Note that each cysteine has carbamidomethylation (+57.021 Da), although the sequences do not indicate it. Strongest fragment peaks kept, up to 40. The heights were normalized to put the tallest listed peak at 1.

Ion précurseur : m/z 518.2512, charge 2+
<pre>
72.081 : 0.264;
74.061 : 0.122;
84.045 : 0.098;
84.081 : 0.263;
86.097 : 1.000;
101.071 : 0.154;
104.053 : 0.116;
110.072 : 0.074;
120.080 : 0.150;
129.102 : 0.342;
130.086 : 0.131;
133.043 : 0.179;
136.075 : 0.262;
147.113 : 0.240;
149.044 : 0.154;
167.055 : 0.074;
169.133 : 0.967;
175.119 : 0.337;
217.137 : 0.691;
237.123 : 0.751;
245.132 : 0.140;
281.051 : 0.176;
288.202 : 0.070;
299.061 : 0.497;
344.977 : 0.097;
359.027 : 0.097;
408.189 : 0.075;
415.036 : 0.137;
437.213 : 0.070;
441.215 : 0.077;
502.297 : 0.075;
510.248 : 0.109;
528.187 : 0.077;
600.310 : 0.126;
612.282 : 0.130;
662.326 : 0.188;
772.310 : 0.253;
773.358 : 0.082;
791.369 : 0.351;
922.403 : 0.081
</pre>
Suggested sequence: LMECANAVK
ID confidence: 0.99
Alternatives: n/a
Monoisotopic mass: 1034.4889 Da
Precursor error: -1.0 ppm
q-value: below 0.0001
From protein: Glyoxylate reductase/hydroxypyruvate reductase (TRIADDRAFT_63420, B3SAF7)
Measured neutral mass: 1034.488 Da
Order not shown by the fragments: A5-V8
Fragment matches: 147.113 y1, 502.297 y5, 662.326 y6, 791.369 y7, 922.403 y8, 245.132 b2, 129.102 y1-H2O, 130.086 y1-NH3, 773.358 y7-H2O, 772.310 b7-H2O, 217.137 a2, 72.081 immonium V, 84.045 immonium E-H2O, 84.081 immonium K-NH3, 86.097 immonium L/I, 104.053 immonium M, 133.043 immonium C(cam)

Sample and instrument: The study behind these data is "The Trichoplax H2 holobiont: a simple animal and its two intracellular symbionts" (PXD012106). The sample was taken from Trichoplax sp. H2. Recorded for this sample: material: whole animals. Digested with trypsin. Mass spectrometer Q Exactive, fragmentation HCD.